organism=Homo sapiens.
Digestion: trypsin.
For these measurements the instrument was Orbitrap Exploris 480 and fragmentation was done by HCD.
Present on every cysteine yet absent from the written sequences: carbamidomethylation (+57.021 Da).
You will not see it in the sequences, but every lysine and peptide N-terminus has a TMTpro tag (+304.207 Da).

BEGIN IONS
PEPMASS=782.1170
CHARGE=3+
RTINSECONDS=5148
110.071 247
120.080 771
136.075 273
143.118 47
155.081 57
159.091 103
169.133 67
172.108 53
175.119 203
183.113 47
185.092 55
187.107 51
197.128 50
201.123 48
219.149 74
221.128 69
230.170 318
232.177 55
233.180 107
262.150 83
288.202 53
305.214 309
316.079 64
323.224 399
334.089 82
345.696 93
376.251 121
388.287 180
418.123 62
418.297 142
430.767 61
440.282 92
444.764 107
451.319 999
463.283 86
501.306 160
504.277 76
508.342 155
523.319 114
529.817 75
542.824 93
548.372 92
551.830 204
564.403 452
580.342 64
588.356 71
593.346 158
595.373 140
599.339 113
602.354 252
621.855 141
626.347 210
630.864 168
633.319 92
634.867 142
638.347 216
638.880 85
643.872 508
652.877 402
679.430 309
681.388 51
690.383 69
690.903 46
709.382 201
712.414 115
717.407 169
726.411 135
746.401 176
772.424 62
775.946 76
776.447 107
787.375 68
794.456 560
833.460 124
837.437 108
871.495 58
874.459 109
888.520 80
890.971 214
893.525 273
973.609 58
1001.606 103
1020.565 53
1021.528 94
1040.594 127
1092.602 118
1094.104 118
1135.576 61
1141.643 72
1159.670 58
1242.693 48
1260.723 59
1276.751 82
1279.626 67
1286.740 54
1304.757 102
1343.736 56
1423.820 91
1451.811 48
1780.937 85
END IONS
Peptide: NRDVVLTTTFVDDIK
Match confidence: high, 99%
Next best: none
Modified residues: only the fixed ones; Source protein: Complement component C9 (C9, P02748); Organism: Homo sapiens; Precursor neutral mass: 2343.329 Da; Residues whose order the peaks leave open: N1-D3
Peak labels:
451.319 → y1
120.080 → immonium F
794.456 → y4
643.872 → b9-H2O++
564.403 → y2
652.877 → b9++
679.430 → y3
305.214 → intact tag
893.525 → y5
602.354 → b8++
890.971 → b13++
551.830 → b7++
717.407 → b10-H2O++
501.306 → b6++
593.346 → b8-H2O++
726.411 → b10++
1040.594 → y6
833.460 → b12++
444.764 → b5++
776.447 → prec-NH3+++
1001.606 → b6
1304.757 → b9
345.696 → b3++
542.824 → b7-H2O++
1423.820 → a10
1780.937 → b13
1276.751 → a9
888.520 → b5
775.946 → b11++
1141.643 → y7
690.383 → b3
772.424 → b4-NH3
973.609 → a6
871.495 → b5-NH3
1343.736 → y9
1286.740 → b9-H2O
1451.811 → b10
1242.693 → y8